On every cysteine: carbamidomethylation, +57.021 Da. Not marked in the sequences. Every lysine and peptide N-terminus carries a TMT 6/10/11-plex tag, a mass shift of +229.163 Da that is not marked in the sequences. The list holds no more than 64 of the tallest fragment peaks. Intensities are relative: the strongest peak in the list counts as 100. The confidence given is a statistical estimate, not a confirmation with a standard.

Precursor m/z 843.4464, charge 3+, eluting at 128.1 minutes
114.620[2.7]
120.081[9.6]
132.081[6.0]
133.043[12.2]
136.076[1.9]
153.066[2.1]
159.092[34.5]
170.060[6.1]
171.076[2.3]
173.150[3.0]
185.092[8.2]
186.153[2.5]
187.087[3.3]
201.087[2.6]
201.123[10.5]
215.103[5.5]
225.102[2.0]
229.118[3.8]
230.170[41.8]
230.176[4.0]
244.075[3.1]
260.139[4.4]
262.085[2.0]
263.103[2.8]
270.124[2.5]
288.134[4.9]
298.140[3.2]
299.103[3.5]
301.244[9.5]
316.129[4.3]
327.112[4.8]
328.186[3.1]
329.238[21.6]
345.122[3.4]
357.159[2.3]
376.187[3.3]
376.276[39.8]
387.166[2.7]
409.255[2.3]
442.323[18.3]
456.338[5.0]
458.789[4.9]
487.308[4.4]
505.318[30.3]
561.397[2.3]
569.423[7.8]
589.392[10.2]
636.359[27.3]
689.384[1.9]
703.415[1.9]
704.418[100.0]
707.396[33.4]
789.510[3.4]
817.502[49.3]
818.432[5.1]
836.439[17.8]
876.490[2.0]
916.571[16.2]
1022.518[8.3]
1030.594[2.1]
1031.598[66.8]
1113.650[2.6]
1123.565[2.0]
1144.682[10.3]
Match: VIFDIVDLCTTWEAMEK
Posterior probability: 0.99
Could also be: n/a
PTMs: only the fixed ones
Precursor error: +2.6 ppm
Explained intensity: 88%
Cleavages seen: 15 of 16
Protein match: Aldo-keto reductase family 1 member C3 (AKR1C3, P42330)
Residues: 137-153
Taxon: Homo sapiens
Observed mass: 2527.317 Da
Assigned peaks: F immonium (120.081), C(cam) immonium (133.043), W immonium (159.092), internal EA (201.087), internal DI-CO (201.123), internal VD (215.103), internal DI (229.118), cleaved tag (230.170), internal CT-H2O (244.075), internal TW-CO (260.139), internal CT (262.085), internal FD (263.103), internal TW-H2O (270.124), internal TW (288.134), a1+ (301.244), internal WE (316.129), internal DIV (328.186), b1+ (329.238), internal IFD (376.187), y1+ (376.276), internal WEA (387.166), b2+ (442.323), y2-H2O+ (487.308), y2+ (505.318), a3+ (561.397), b3+ (589.392), y3+ (636.359), y4-H2O+ (689.384), b4+ (704.418), y4+ (707.396), a5+ (789.510), b5+ (817.502), y5-H2O+ (818.432), y5+ (836.439), b6+ (916.571), y6+ (1022.518), b7+ (1031.598), y7+ (1123.565), b8+ (1144.682)

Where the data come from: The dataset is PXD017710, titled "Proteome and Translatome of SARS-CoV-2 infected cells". The material is from Homo sapiens. Experimental condition: run type: fraction series; material: cells; fraction: 6. Peptides were generated by digestion with trypsin. Acquisition: HCD on Q Exactive HF.